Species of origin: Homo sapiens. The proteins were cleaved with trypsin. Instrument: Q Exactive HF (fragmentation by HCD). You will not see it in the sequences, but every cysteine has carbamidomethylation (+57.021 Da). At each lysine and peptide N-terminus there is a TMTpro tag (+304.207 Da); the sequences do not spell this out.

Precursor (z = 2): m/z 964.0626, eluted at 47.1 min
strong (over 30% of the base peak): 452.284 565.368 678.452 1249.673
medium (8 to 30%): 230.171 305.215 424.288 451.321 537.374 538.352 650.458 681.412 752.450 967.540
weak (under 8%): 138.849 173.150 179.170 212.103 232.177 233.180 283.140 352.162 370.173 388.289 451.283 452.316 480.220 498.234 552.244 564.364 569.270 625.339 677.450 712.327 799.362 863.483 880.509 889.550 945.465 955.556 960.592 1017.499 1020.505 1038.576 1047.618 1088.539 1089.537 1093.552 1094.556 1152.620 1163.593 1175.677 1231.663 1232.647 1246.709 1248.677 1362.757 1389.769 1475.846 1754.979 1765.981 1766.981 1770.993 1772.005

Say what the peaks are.
451.32 y1, 538.35 y2, 681.41 y3, 752.45 y4, 880.51 y5, 967.54 y6, 1038.58 y7, 1152.62 y8, 1249.67 y9, 625.34 y9^2, 1362.76 y10, 1475.85 y11, 452.28 b1, 565.37 b2, 678.45 b3, 889.55 b5, 960.59 b6, 1047.62 b7, 1175.68 b8, 1246.71 b9, 1389.77 b10, 863.48 y5-NH3, 1231.66 y9-H2O, 1232.65 y9-NH3, 424.29 a1, 537.37 a2, 650.46 a3, 955.56 prec-NH3^2, 212.10 internal PN, 283.14 internal PNA, 370.17 internal PNAS, 498.23 internal PNASQ, 569.27 internal PNASQA, 305.22 whole tag

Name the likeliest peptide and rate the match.
FLIPNASQAE[+14.0157]SK [good]

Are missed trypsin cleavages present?
No missed cleavages.

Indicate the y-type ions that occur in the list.
y1, y2, y3, y4, y5, y6, y7, y8, y9, y10 and y11.

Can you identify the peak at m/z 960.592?
It is b6 at m/z 960.592: the first 6 residues (FLIPNA), charge 1+.